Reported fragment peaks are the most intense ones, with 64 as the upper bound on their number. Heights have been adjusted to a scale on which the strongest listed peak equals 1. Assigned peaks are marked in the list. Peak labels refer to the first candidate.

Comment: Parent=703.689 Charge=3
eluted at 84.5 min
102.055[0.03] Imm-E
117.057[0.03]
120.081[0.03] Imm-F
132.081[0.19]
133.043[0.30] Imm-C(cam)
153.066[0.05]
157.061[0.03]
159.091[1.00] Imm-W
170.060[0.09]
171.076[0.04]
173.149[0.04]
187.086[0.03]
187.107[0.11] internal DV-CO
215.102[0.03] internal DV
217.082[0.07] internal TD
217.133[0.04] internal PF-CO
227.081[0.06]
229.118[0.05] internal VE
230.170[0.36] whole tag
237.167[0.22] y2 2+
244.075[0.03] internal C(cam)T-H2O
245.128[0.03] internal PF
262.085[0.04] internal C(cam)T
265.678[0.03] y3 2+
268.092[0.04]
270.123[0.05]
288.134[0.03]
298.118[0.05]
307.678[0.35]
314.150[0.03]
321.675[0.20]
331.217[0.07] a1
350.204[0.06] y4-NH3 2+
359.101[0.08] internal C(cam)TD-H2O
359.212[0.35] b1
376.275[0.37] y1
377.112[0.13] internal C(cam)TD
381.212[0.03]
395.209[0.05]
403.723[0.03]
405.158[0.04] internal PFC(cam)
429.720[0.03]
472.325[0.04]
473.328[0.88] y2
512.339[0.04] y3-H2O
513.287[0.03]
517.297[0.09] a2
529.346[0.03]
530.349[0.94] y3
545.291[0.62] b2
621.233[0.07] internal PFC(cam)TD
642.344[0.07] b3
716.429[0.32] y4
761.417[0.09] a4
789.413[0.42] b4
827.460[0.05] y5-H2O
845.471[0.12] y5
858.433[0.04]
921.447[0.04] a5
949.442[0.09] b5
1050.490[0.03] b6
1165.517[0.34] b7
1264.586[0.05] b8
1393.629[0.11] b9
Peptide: (tmt)-EWPFC(cam)TDVEWGPK(tmt), probability 99%
Mods: a TMT 6/10/11-plex tag on the N-terminus, carbamidomethylation on C5 and a TMT 6/10/11-plex tag on K13
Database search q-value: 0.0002
Precursor neutral mass: 2108.045 Da
Stretches of unproven order: none

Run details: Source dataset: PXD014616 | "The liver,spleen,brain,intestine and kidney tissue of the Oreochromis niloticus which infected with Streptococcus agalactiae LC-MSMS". The sample under study is from Oreochromis niloticus niloticus. Conditions of this sample: fraction: 10. The protein sample was treated with trypsin for digestion. Note that the data were acquired on Q Exactive with HCD fragmentation.